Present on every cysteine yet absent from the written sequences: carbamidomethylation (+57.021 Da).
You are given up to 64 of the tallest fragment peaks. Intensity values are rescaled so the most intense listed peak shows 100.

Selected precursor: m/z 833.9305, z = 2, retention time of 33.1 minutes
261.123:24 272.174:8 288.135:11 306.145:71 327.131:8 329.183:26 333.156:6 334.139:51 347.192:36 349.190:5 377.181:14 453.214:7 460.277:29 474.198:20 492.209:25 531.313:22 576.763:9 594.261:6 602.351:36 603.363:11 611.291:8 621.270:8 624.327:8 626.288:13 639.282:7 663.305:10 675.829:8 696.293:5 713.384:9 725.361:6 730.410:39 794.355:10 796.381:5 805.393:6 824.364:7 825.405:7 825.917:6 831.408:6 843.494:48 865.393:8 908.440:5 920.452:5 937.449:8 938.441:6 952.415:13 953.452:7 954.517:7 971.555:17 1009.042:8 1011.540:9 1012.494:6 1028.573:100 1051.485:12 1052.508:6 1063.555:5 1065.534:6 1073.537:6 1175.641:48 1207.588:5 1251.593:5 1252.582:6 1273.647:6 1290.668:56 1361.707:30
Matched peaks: 347.192 is y3+ +EAK; 460.277 is y4+ +I; 531.313 is y5+ +A; 602.351 is y6+ +A; 730.410 is y7+ +Q; 843.494 is y8+ +L; 971.555 is y9+ +Q; 1028.573 is y10+ +G; 1175.641 is y11+ +F; 1290.668 is y12+ +D; 1361.707 is y13+ +A; 306.145 is b3+ +SAF; 377.181 is b4+ +A; 492.209 is b5+ +D; 639.282 is b6+ +F; 696.293 is b7+ +G; 824.364 is b8+ +Q; 937.449 is b9+ +L; 329.183 is y3-H2O+; 713.384 is y7-NH3+; 954.517 is y9-NH3+; 1011.540 is y10-NH3+; 1273.647 is y12-NH3+; 288.135 is b3-H2O+; 474.198 is b5-H2O+; 621.270 is b6-H2O+; 349.190 is a4+; 825.405 is p-NH3++; 333.156 is internal FGQ; 334.139 is internal FAD
Top candidate: SAFADFGQLQAAIEAK, 90%
Molecular formula: C75H115N19O24
Precursor mass error: +6.1 ppm
Matched intensity: 74%
Species: Myxococcus xanthus
Measured neutral mass: 1665.846 Da

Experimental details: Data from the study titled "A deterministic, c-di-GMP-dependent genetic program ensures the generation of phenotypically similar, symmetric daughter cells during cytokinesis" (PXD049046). The sample is from Myxococcus xanthus. Sample conditions: material: cells; treatment: biotin 100 µM and cephalexin 35 µg/ml; time: 4 h; medium: 1% CTT liquid medium; extract: streptavidin enrichment of biotinylated proteins, on-bead tryptic digest. The proteins underwent trypsin digestion. Which instrument and fragmentation? Orbitrap Exploris 480 and HCD.